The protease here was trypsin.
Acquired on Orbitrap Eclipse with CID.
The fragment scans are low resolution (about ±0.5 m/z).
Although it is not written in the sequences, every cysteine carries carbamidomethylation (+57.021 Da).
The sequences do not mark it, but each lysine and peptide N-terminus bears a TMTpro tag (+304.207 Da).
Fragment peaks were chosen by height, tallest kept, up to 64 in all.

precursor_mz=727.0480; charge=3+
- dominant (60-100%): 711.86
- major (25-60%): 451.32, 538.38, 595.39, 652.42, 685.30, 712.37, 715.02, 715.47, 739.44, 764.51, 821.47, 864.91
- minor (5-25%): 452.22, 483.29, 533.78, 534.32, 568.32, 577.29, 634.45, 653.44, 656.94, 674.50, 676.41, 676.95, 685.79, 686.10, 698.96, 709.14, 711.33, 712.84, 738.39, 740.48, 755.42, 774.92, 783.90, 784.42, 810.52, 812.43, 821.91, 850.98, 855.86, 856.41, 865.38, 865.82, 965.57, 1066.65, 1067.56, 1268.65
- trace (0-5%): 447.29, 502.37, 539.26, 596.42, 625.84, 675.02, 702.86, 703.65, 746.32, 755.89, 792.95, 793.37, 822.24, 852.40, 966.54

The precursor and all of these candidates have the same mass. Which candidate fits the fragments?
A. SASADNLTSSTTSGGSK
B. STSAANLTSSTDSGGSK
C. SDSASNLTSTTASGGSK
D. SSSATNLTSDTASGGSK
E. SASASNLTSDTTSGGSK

SSSATNLTSDTASGGSK, candidate D. b and y ions matched in the spectrum: 5 for A, 6 for B, 9 for C, 12 for D and 6 for E.

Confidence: confident, 99%
Annotated peaks: y1 = 451.32, y2 = 538.38, y3 = 595.39, y4 = 652.42, y5 = 739.44, y6 = 810.52, y15(2+) = 850.98, b5 = 738.39, b6 = 852.40, b7 = 965.57, b8 = 1066.65, b8(2+) = 533.78, b10 = 1268.65, b11(2+) = 685.30, b13(2+) = 764.51, b14(2+) = 792.95, b15(2+) = 821.47, b16(2+) = 864.91, y4-H2O = 634.45, b9-H2O(2+) = 568.32, b10-H2O(2+) = 625.84, b11-H2O(2+) = 676.41, b12-H2O(2+) = 711.86, b13-H2O(2+) = 755.42, b14-H2O(2+) = 783.90, b15-H2O(2+) = 812.43, b16-H2O(2+) = 855.86, y1 isotope = 452.22, y2 isotope = 539.26, y3 isotope = 596.42, y4 isotope = 653.44, y5 isotope = 740.48, b7 isotope = 966.54, b8 isotope = 1067.56